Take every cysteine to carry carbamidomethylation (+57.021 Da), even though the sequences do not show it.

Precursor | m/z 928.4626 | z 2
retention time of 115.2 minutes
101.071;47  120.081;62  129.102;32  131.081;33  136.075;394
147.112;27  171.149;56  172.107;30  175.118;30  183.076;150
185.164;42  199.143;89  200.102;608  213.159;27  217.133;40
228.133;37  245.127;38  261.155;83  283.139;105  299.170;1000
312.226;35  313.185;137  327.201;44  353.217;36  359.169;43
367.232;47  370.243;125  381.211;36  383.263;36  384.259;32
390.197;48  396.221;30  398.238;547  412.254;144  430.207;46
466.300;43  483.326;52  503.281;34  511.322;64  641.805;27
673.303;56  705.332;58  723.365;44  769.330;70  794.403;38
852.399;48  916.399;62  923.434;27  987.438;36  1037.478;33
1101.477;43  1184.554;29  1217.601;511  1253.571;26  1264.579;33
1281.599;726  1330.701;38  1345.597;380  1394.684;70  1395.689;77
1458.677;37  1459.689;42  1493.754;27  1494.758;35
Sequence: AQVVIPFNAFGTM(+15.99)AM(+15.99)AR
Certainty: 99%
Theoretical neutral mass: 1854.9121 Da
Precursor error: -0.8 ppm
Intensity explained: 72%
Bond coverage: 9 of 16
Annotated peaks: 101.071: Q immonium, 120.081: F immonium, 171.149: VV-CO internal, 172.107: a2+, 175.118: y1+, 183.076: b2-NH3+, 185.164: VI-CO internal, 199.143: VV internal, 200.102: b2+, 213.159: VI internal, 217.133: PF-CO internal, 228.133: QV internal, 245.127: PF internal, 299.170: b3+, 312.226: VVI internal, 327.201: QVV internal, 359.169: PFN internal, 370.243: a4+, 381.211: b4-NH3+, 398.238: b4+, 430.207: PFNA internal, 483.326: a5+, 511.322: b5+, 673.303: y12++, 705.332: y7-CH4SO+, 769.330: y7+, 852.399: y8-CH4SO+, 916.399: y8+, 923.434: y9-CH4SO+, 987.438: y9+, 1037.478: y10-CH4SO+, 1101.477: y10+, 1184.554: y11-CH4SO+, 1281.599: y12-CH4SO+, 1345.597: y12+, 1394.684: y13-CH4SO+, 1395.689: y13-CH4SO+ isotope, 1458.677: y13+, 1459.689: y13+ isotope, 1493.754: y14-CH4SO+, 1494.758: y14-CH4SO+ isotope

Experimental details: The sample: organism: Arabidopsis thaliana; strain: Col-0; material: purified chloroplasts from rosette leaves; time: about 9 weeks after sowing; medium: potting mix, short day (10 h light); extract: PreOmics iST lysis, S-trap tryptic digest. Protease: trypsin. Instrument: Q Exactive HF; fragmentation: HCD.